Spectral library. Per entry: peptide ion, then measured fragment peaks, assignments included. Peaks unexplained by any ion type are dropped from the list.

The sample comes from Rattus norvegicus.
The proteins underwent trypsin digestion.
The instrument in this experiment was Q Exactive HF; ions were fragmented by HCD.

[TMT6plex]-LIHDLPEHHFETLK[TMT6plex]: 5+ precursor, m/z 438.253
102.056 37 imm(E)
110.072 600 imm(H)
120.081 224 imm(F)
227.104 16 int PE
230.171 172 cleaved tag
275.125 19 int HH
277.119 20 int FE
285.135 26 int HF
297.203 103 b3++
343.255 59 b1+
354.716 441 b4++
364.161 33 int PEH
376.276 999 y1+
411.257 95 b5++
441.245 59 b9+++
456.339 142 b2+
459.783 17 b6++
489.361 141 y2+
501.223 37 int PEHH
524.304 37 b7++
533.284 76 b11+++
590.407 19 y3+
592.836 113 b8++
648.289 18 int PEHHF
661.371 35 b9++
708.427 121 b4+
777.333 40 int PEHHFE
821.509 79 b5+
1047.604 37 b7+
Match confidence: 99%